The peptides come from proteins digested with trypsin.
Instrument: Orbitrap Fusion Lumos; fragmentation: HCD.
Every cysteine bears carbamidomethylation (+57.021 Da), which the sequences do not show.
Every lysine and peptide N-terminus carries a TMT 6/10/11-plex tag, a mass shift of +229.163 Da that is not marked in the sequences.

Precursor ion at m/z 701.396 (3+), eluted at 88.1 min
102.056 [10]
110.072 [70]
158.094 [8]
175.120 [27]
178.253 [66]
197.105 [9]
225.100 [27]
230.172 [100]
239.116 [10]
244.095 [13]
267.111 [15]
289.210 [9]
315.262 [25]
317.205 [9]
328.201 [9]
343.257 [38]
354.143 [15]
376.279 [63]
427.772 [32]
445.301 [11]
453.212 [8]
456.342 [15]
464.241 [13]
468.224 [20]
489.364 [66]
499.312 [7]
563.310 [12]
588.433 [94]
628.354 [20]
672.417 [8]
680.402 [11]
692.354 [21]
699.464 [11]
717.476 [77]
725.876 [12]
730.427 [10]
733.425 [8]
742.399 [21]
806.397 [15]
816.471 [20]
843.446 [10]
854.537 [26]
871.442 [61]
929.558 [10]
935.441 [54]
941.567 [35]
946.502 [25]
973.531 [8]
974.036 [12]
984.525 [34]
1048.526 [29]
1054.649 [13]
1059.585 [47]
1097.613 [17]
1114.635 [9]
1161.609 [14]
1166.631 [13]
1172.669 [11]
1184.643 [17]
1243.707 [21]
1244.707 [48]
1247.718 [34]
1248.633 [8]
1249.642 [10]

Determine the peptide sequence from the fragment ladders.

From precursor m/z 701.396 and charge 3+, the neutral mass comes to 2101.166 Da.

Series: y; read from: C-terminus; start: water plus a proton (19.018):
y1 376.279: +357.261 = K(+229.16)
y2 489.364: +113.085 = L/I
y3 588.433: +99.069 = V
y4 717.476: +129.043 = E
y5 854.537: +137.061 = H
y6 941.567: +87.030 = S
y7 1054.649: +113.082 = L/I
What is left from the last y ion to MH+: 1047.52 = a gap (residues unknown)

The b ions, taken from the N-terminus, build up from a proton (1.007):
b1 317.205: +316.198 = S with the terminal +229.16
b2 464.241: +147.036 = M(+15.99)
b3 563.310: +99.069 = V
b4 692.354: +129.044 = E
b5 806.397: +114.043 = N
b6 935.441: +129.044 = E
b7 1048.526: +113.085 = L/I
b8 1161.609: +113.083 = L/I
b9 1248.633: +87.024 = S

Peptide matched to the spectrum: SM[Oxidation]VENELLSHEVLK, computed mass 2101.149 Da. Telling L from I takes more than these masses.

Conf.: almost certain, 99%
Interpreted peaks: y_1 +K at 376.279, y_2 +L at 489.364, y_3 +V at 588.433, y_4 +E at 717.476, y_5 +H at 854.537, y_5^2+ at 427.772, y_6 +S at 941.567, y_7 +L at 1054.649, b_1 +S at 317.205, b_2 +M[Oxidation] at 464.241, b_3 +V at 563.310, b_4 +E at 692.354, b_5 +N at 806.397, b_6 +E at 935.441, b_7 +L at 1048.526, b_8 +L at 1161.609, b_9 +S at 1248.633, y_4-H2O at 699.464, b_3-CH4SO at 499.312, b_4-CH4SO at 628.354, b_5-CH4SO at 742.399, b_6-CH4SO at 871.442, b_7-CH4SO at 984.525, b_8-CH4SO at 1097.613, b_9-CH4SO at 1184.643, a_1 at 289.210, int SH-CO at 197.105, int SH at 225.100, int HE-CO at 239.116, int EN at 244.095, int HE at 267.111, int SHE at 354.143, int SHEV at 453.212, immonium E at 102.056, immonium H at 110.072, intact tag at 230.172, b_9 iso1 at 1249.642